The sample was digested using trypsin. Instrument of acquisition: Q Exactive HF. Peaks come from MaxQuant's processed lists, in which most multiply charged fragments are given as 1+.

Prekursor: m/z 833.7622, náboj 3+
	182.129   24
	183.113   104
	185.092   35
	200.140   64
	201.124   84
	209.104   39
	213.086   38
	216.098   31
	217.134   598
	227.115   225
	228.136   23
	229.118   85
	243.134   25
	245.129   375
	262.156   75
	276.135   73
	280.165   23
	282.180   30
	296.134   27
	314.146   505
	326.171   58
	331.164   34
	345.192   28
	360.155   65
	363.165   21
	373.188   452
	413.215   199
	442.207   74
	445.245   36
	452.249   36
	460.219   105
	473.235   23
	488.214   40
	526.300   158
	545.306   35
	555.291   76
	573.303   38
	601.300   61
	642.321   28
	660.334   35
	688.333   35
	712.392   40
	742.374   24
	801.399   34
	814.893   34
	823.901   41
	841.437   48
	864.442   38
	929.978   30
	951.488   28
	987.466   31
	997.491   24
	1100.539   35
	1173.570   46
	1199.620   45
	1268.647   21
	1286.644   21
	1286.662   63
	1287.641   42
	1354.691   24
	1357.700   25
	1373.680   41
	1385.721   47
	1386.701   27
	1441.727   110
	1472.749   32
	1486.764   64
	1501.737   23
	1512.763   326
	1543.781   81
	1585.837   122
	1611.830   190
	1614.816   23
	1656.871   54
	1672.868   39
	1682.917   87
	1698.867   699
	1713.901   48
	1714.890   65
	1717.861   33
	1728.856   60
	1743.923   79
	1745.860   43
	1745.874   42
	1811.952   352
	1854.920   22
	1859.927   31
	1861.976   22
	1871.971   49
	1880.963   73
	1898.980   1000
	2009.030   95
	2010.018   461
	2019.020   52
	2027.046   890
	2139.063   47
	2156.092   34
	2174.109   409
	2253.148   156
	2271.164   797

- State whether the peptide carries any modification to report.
  No, there is none to report.

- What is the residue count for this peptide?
  Peptide length = 23 residues.

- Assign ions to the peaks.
  185.092  internal DP-CO
201.124  a2
209.104  y2-H2O
213.086  internal DP
216.098  internal QS
217.134  internal PF-CO
227.115  y2
229.118  b2
243.134  internal IE
245.129  internal PF
276.135  internal FQ
296.134  y3-H2O
314.146  y3
326.171  b3
360.155  internal DPF
363.165  internal FQS
373.188  internal PFQ
413.215  y4
445.245  a4
460.219  internal PFQS
473.235  b4
488.214  internal DPFQ
526.300  y5
573.303  a5
601.300  b5
660.334  a6
688.333  b6
712.392  y7
841.437  y8
1354.691  y12
1441.727  y13
1512.763  y14
1611.830  y15
1698.867  y16
1811.952  y17
1880.963  y18-H2O
1898.980  y18
2009.030  y19-H2O
2010.018  y19-NH3
2027.046  y19
2156.092  y20-H2O
2174.109  y20
2253.148  y21-H2O
2271.164  y21

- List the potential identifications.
  1. LDPFQSLSVASIERDESVLVSAH (secure)

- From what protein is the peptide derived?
  ATP-dependent RNA helicase DOB1 (BJF96_g3877, A0AA44WN79), residues 170 to 192; the same sequence is also encoded elsewhere (other genes: 1).